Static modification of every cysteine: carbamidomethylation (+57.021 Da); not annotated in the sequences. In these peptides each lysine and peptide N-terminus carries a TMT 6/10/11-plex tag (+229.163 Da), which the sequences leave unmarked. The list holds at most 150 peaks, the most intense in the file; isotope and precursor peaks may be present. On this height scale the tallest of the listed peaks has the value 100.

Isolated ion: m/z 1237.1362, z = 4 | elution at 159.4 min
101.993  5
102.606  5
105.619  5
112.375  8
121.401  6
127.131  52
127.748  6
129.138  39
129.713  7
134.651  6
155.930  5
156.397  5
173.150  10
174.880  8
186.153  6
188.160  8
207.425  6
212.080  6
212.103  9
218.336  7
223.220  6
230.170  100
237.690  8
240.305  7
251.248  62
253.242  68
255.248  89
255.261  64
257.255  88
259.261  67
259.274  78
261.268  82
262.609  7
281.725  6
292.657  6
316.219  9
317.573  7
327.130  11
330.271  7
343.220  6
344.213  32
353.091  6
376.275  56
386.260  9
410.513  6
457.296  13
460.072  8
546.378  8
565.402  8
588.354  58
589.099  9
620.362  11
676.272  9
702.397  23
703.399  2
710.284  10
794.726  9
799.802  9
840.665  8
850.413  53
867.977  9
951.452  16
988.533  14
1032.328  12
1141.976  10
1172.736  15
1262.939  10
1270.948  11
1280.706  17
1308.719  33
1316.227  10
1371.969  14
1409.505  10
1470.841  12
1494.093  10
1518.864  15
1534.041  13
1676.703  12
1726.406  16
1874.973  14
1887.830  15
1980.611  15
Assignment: NLYDDTKPINTELTVDPNDGSLDFNMNYDIKNPDK
P(correct): 0.90
Other possibilities: nothing close
Modifications: only the fixed ones | Elemental formula: C206[13C]16H346N48[15N]4O72S | Theoretical neutral mass: 4944.5150 Da | Explained intensity: 34% | Bond coverage: 12 of 34 | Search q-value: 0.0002 | Neutral mass: 4944.516 Da
Explained peaks: reporter = 127.13; reporter = 129.14; whole tag = 230.17; a1 = 316.22; internal DPN = 327.13; b1 = 344.21; y1 = 376.28; b2 = 457.30; y3 = 588.35; b3 = 620.36; y4 = 702.40; y4 isotope = 703.40; b5 = 850.41; b6 = 951.45; b13^2+ = 988.53; y6 = 1172.74; b7 = 1308.72; b9 = 1518.86

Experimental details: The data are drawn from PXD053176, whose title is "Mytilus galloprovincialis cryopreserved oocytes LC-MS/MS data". Species of origin: Mytilus galloprovincialis. Sample conditions: material: oocytes; multiplexed conditions: seawater control, DMSO 1.5 M, ethylene glycol 1.5 M, each cryoprotectant with flash freezing or monitored slow freezing; fraction: 5. Protease for the digest: trypsin. Mass spectrometer: LTQ Orbitrap Elite.